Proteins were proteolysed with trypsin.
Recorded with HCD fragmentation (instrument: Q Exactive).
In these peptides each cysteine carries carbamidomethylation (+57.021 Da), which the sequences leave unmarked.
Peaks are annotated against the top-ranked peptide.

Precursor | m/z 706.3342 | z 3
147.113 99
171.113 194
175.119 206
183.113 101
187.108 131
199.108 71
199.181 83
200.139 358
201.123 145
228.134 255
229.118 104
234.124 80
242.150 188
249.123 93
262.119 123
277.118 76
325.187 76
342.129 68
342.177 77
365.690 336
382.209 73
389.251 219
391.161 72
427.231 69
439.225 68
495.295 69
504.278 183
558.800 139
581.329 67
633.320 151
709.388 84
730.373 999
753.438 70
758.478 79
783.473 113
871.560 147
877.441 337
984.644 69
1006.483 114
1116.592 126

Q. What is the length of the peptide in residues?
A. Number of residues: 18.

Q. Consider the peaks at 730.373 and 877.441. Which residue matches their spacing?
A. A gap of 147.068 fits phenylalanine (F), residue mass 147.068.

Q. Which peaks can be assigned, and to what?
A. 175.119 [y1 +R]; 389.251 [y3 +LT]; 504.278 [y4 +D]; 633.320 [y5 +E]; 730.373 [y6 +P]; 365.690 [y6(2+)]; 877.441 [y7 +F]; 439.225 [y7(2+)]; 1006.483 [y8 +E]; 228.134 [b2 +NL]; 342.177 [b3 +N]; 200.139 [a2]; 201.123 [int DL-CO]; 229.118 [int DL]; 234.124 [int NF-CO]; 249.123 [int FT]; 262.119 [int NF]; 277.118 [int FE]; 342.129 [int PED]; 391.161 [int NFE]

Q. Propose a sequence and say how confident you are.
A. NLNFEFTSGTEFPEDLTR, 0.99